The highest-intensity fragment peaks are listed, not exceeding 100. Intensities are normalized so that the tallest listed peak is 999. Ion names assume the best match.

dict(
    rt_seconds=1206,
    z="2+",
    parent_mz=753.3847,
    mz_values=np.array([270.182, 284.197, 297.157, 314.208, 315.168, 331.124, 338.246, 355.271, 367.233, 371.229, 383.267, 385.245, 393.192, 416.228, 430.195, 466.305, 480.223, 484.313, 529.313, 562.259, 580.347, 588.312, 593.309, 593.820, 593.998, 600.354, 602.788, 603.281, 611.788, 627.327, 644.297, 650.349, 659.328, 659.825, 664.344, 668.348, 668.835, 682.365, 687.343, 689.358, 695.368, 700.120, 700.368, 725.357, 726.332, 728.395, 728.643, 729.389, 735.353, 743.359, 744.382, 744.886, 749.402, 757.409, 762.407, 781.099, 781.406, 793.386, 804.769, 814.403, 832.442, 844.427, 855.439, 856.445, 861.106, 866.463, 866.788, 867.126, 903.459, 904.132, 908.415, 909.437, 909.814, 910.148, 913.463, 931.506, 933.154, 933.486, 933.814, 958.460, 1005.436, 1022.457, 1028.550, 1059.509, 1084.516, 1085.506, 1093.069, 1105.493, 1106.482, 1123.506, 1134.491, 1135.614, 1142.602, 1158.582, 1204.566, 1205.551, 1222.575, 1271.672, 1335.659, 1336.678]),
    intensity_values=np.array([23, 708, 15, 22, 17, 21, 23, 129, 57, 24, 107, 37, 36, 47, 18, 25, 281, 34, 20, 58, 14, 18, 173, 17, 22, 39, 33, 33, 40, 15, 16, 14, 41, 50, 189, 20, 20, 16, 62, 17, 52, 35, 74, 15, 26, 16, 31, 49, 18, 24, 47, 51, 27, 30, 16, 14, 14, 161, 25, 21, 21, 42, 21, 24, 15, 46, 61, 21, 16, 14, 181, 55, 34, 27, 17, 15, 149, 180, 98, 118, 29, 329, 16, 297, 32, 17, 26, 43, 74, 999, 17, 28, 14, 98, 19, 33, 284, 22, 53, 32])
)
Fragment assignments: 284.197 (b3), 297.157 (int. VTN-H2O), 314.208 (int. LVT), 315.168 (int. VTN), 331.124 (int. TND), 355.271 (a4), 383.267 (b4), 385.245 (int. ALVT), 393.192 (y3), 416.228 (y4-CH4SO), 430.195 (int. VTND), 466.305 (b5-H2O), 480.223 (y4), 484.313 (b5), 529.313 (y5-CH4SO), 562.259 (y10++), 580.347 (b6-H2O), 593.309 (y5), 602.788 (y11-H2O++), 603.281 (y11-NH3++), 611.788 (y11++), 659.328 (y12-H2O++), 659.825 (y12-NH3++), 664.344 (y6), 695.368 (b7-H2O), 729.389 (y7-CH4SO), 744.382 (precursor-H2O++), 744.886 (precursor-H2O++ isotope), 793.386 (y7), 908.415 (y8), 913.463 (b9), 958.460 (y9-CH4SO), 1005.436 (y9-NH3), 1022.457 (y9), 1059.509 (y10-CH4SO), 1105.493 (y10-H2O), 1106.482 (y10-NH3), 1123.506 (y10), 1158.582 (y11-CH4SO), 1204.566 (y11-H2O), 1205.551 (y11-NH3), 1222.575 (y11), 1335.659 (y12)
Shortlist:
- VALVTNDEAISM(ox)AR, 99%
Molecular formula: C62H108N18O23S; Matched intensity: 73%; Cleavages seen: 10 of 13

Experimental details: Digestion: trypsin. Spectra were acquired by HCD fragmentation; the instrument was Orbitrap Exploris 480.